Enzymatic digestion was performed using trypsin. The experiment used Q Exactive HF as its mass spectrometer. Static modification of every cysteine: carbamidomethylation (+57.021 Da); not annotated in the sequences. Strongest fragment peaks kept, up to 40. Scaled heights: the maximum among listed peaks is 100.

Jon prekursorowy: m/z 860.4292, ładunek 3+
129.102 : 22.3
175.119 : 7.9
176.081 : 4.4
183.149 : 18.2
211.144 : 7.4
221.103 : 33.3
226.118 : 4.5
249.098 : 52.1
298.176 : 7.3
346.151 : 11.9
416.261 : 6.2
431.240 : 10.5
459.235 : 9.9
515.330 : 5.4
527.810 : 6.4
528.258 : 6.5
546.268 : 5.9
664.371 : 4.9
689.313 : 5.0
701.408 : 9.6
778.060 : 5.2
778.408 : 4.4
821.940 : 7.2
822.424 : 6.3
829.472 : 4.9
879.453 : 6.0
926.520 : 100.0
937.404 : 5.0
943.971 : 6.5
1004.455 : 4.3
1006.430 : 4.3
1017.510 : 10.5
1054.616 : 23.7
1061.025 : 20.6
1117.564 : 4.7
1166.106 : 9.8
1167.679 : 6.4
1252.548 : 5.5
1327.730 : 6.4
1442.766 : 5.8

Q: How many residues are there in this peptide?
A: The peptide is 21 residues long.

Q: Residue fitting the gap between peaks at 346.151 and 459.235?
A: A gap of 113.084 fits leucine or isoleucine (L/I), residue mass 113.084.

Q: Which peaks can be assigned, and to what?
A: {"175.119": "y1", "183.149": "int. PL-CO", "211.144": "int. PL", "221.103": "a2", "226.118": "int. PQ", "249.098": "b2", "298.176": "int. PLS", "346.151": "b3", "416.261": "y3", "431.240": "a4", "459.235": "b4", "515.330": "y4", "527.810": "y8²⁺", "528.258": "b5-H2O", "546.268": "b5", "664.371": "y10²⁺", "689.313": "int. PLSFED", "701.408": "y5", "821.940": "y13²⁺", "829.472": "y6", "879.453": "y14²⁺", "926.520": "y7", "937.404": "b8", "943.971": "y15²⁺", "1006.430": "b9-H2O", "1017.510": "y16²⁺", "1054.616": "y8", "1061.025": "y17²⁺", "1117.564": "y18²⁺", "1252.548": "b11", "1327.730": "y10", "1442.766": "y11"}

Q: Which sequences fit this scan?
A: [Gln->pyro-Glu]-QHPLSFEDSLDCIKPQWVIQR
ID confidence: 99%